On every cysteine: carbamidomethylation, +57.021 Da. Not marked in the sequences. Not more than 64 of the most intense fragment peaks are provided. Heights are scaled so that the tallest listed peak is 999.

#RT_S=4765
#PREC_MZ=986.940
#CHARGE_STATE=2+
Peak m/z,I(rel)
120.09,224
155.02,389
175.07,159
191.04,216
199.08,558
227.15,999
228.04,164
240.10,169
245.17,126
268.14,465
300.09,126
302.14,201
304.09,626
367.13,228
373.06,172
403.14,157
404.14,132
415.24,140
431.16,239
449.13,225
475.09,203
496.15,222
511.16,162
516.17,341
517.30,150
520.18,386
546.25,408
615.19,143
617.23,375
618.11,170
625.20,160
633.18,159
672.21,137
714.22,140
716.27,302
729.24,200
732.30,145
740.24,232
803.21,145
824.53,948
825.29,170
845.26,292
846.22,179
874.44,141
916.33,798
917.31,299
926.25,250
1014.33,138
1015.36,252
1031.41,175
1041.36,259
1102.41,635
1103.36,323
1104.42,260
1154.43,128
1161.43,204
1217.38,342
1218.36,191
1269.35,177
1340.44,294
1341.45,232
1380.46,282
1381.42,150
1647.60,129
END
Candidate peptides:
  AFDDAIADLDSVDEEGYK - 0.99
Elemental formula: C85H125N19O35; Calculated monoisotopic mass: 1971.8585 Da; Share of listed intensity explained: 22%; Backbone bonds with an ion: 11 of 17; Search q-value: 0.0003
Matched peaks: 120.09 -> F immonium | 191.04 -> a2+ | 367.13 -> y3+ | 431.16 -> b4-H2O+ | 449.13 -> b4+ | 496.15 -> y4+ | 520.18 -> b5+ | 615.19 -> b6-H2O+ | 625.20 -> y5+ | 633.18 -> b6+ | 740.24 -> y6+ | 926.25 -> y8+ | 1041.36 -> y9+ | 1154.43 -> y10+ | 1269.35 -> y11+ | 1340.44 -> y12+ | 1341.45 -> y12+ isotope

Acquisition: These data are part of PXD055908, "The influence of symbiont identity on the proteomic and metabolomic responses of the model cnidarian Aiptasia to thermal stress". The biological material was derived from Exaiptasia diaphana. The digestion used trypsin. Spectra from Orbitrap Fusion Lumos, fragmentation method HCD. MS2 resolution: low (0.5 m/z tolerance).